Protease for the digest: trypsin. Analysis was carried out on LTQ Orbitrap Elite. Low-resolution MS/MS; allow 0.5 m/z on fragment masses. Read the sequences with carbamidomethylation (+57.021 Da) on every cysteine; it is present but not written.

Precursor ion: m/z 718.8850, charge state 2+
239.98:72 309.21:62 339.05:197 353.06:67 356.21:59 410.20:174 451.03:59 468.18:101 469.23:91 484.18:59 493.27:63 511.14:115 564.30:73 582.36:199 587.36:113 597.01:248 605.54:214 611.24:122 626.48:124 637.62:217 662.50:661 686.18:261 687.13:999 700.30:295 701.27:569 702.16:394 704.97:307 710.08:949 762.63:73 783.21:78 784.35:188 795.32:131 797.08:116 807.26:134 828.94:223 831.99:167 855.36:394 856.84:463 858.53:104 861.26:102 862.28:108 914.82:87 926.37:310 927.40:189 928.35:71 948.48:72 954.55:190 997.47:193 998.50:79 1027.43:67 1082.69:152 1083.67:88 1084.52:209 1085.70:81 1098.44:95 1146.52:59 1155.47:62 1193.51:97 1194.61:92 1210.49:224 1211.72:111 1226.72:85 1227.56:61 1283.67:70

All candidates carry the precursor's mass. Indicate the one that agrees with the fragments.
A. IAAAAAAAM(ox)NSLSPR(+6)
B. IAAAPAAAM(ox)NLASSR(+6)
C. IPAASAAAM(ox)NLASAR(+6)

C - IPAASAAAM(ox)NLASAR(+6). For the b and y ions, the match counts are 4 for A, 5 for B and 17 for C.

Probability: 99%
Fragment annotation:
  339.05 y3
  410.20 y4
  784.35 y7
  855.36 y8
  926.37 y9
  997.47 y10
  1084.52 y11
  1155.47 y12
  1226.72 y13
  662.50 y14^2+
  353.06 b4
  511.14 b6
  582.36 b7
  1027.43 b11
  1098.44 b12
  493.27 b6-H2O
  564.30 b7-H2O
  710.08 p-H2O^2+
  927.40 y9 iso1
  998.50 y10 iso1
  1085.70 y11 iso1
  1227.56 y13 iso1